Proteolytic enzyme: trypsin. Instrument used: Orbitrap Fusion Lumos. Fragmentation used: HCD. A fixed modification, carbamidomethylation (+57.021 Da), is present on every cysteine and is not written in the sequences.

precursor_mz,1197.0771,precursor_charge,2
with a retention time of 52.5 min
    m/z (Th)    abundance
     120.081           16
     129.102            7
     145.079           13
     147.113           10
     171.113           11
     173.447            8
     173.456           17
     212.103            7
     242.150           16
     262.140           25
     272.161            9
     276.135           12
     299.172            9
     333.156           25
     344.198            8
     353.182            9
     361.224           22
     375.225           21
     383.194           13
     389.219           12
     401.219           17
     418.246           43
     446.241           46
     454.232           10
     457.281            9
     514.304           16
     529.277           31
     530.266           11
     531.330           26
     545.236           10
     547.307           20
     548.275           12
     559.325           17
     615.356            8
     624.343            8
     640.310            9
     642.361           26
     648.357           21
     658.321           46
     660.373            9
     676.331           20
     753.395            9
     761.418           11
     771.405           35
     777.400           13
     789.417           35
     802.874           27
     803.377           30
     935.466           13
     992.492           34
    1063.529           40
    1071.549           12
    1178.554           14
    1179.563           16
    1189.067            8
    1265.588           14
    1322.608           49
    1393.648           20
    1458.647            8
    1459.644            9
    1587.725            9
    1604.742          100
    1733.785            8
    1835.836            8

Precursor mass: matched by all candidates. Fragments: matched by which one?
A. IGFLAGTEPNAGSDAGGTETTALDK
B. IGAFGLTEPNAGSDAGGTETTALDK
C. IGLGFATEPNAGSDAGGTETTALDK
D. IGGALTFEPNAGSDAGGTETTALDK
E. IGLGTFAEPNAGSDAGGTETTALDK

Option: B; peptide: IGAFGLTEPNAGSDAGGTETTALDK.

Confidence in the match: very high, 99%
Fragment assignments: {"immonium F": 120.081, "y1-H2O": 129.102, "y1": 147.113, "b2": 171.113, "PN internal": 212.103, "b3": 242.150, "y2": 262.140, "GLT internal": 272.161, "GAF internal": 276.135, "GAFG internal": 333.156, "a4": 361.224, "y3": 375.225, "b4": 389.219, "a5": 418.246, "b5": 446.241, "a6": 531.330, "y5": 547.307, "b6": 559.325, "b7-H2O": 642.361, "y6": 648.357, "b7": 660.373, "a8": 761.418, "b8-H2O": 771.405, "y7": 777.400, "b8": 789.417, "y17^2": 802.874, "y17^2+i": 803.377, "y9": 935.466, "y10": 992.492, "y11": 1063.529, "b11": 1071.549, "y12": 1178.554, "y12+i": 1179.563, "y13": 1265.588, "y14": 1322.608, "y15": 1393.648, "y17-NH3": 1587.725, "y17": 1604.742, "y18": 1733.785}